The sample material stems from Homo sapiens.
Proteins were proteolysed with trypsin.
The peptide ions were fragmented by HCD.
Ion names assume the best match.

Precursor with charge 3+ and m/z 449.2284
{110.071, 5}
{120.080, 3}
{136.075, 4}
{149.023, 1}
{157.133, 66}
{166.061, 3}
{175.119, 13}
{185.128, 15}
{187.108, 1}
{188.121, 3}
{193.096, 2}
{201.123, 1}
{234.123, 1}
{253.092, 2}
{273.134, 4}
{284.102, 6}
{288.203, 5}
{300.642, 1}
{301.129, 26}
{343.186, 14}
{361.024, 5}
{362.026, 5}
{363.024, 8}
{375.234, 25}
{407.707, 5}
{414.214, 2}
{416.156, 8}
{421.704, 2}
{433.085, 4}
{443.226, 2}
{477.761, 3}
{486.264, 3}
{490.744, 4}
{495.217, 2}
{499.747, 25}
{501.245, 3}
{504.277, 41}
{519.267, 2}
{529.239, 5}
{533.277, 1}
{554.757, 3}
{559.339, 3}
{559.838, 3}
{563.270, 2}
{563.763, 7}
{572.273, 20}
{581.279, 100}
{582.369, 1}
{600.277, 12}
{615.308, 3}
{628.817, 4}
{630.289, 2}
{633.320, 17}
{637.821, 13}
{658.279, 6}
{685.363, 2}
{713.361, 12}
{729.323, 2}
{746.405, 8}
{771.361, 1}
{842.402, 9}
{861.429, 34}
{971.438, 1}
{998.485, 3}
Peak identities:
175.119 y1
288.203 y2
375.234 y3
188.121 y3(2+)
504.277 y4
633.320 y5
746.405 y6
861.429 y7
998.485 y8
499.747 y8(2+)
581.279 y9(2+)
637.821 y10(2+)
185.128 b2
600.277 b5
300.642 b5(2+)
713.361 b6
842.402 b7
421.704 b7(2+)
971.438 b8
486.264 y4-H2O
615.308 y5-H2O
490.744 y8-H2O(2+)
572.273 y9-H2O(2+)
628.817 y10-H2O(2+)
234.123 b4-H2O(2+)
157.133 a2
685.363 a6
443.226 parent-H2O(3+)
201.123 int(SI)
253.092 int(HD)
273.134 int(YH-CO)
301.129 int(YH)
414.214 int(IYH)
416.156 int(YHD)
495.217 int(HDLE)
529.239 int(IYHD)
110.071 immonium H
136.075 immonium Y
Interpretation: AIYHDLEQ[Deamidated]SIR (0.99)
Modified residues: deamidation on Q8; Calculated monoisotopic mass: 1344.6674 Da; Precursor error: -3.0 ppm; Intensity explained: 84%; Bonds covered: 10 of 10; Source protein: Protein kinase C and casein kinase substrate in neurons protein 2 (PACSIN2, Q9UNF0); Protein positions: 265-275; Taxon: Homo sapiens; Order taken from the database: none